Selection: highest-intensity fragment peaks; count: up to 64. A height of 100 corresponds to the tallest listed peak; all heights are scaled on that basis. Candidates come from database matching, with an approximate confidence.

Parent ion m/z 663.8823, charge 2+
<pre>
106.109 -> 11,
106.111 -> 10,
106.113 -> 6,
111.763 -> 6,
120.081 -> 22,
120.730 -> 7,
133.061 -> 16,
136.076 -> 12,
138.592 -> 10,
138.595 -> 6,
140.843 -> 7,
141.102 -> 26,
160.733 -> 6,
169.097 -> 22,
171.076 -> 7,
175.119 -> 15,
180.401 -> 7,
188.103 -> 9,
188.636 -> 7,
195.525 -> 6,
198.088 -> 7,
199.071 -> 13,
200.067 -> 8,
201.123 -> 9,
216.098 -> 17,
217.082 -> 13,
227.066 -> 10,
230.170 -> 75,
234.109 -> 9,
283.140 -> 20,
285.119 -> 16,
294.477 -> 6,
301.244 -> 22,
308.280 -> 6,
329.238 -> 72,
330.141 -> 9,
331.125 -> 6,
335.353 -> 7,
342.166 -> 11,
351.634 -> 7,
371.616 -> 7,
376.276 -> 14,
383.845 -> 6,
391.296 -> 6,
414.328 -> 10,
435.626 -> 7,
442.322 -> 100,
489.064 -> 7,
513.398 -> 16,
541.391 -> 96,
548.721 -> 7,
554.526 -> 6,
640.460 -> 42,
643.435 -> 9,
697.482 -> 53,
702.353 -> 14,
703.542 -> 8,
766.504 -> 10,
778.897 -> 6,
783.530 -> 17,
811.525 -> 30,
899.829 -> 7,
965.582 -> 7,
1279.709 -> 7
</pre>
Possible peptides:
1. [TMT6plex]-VLVVGNPANTN, 99%
Elemental formula: C55[13C]4H100N15[15N]O18
Theoretical neutral mass: 1325.7506 Da
Precursor error: -0.4 ppm
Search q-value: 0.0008
Organism: Drosophila melanogaster
Neutral mass: 1325.750 Da
Order taken from the database: P7-N9
Interpreted peaks:
<pre>
106.109 -> 11 <?>,
106.111 -> 10 <?>,
106.113 -> 6 <?>,
111.763 -> 6 <?>,
120.081 -> 22 <?>,
120.730 -> 7 <?>,
133.061 -> 16 <y1+>,
136.076 -> 12 <?>,
138.592 -> 10 <?>,
138.595 -> 6 <?>,
140.843 -> 7 <?>,
141.102 -> 26 <internal PA-CO>,
160.733 -> 6 <?>,
169.097 -> 22 <internal PA>,
171.076 -> 7 <?>,
175.119 -> 15 <?>,
180.401 -> 7 <?>,
188.103 -> 9 <?>,
188.636 -> 7 <?>,
195.525 -> 6 <?>,
198.088 -> 7 <?>,
199.071 -> 13 <?>,
200.067 -> 8 <?>,
201.123 -> 9 <?>,
216.098 -> 17 <y2-H2O+>,
217.082 -> 13 <y2-NH3+>,
227.066 -> 10 <?>,
230.170 -> 75 <cleaved tag>,
234.109 -> 9 <y2+>,
283.140 -> 20 <internal NPA>,
285.119 -> 16 <?>,
294.477 -> 6 <?>,
301.244 -> 22 <a1+>,
308.280 -> 6 <?>,
329.238 -> 72 <b1+>,
330.141 -> 9 <y3-H2O+>,
331.125 -> 6 <y3-NH3+>,
335.353 -> 7 <?>,
342.166 -> 11 <?>,
351.634 -> 7 <?>,
371.616 -> 7 <?>,
376.276 -> 14 <?>,
383.845 -> 6 <?>,
391.296 -> 6 <?>,
414.328 -> 10 <a2+>,
435.626 -> 7 <?>,
442.322 -> 100 <b2+>,
489.064 -> 7 <?>,
513.398 -> 16 <a3+>,
541.391 -> 96 <b3+>,
548.721 -> 7 <?>,
554.526 -> 6 <?>,
640.460 -> 42 <b4+>,
643.435 -> 9 <?>,
697.482 -> 53 <b5+>,
702.353 -> 14 <?>,
703.542 -> 8 <?>,
766.504 -> 10 <?>,
778.897 -> 6 <?>,
783.530 -> 17 <a6+>,
811.525 -> 30 <b6+>,
899.829 -> 7 <?>,
965.582 -> 7 <?>,
1279.709 -> 7 <?>
</pre>

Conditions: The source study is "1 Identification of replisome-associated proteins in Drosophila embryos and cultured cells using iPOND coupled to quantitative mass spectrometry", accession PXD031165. The origin of the sample is Drosophila melanogaster. Experimental condition: material: whole embryos; time: 3-5 h after egg laying (post-MZT); extract: iPOND streptavidin pull-down of EdU-labelled nascent chromatin; multiplexed conditions: EdU pulse and thymidine chase replicates. Proteins were digested with trypsin. Peptide fragmentation: HCD.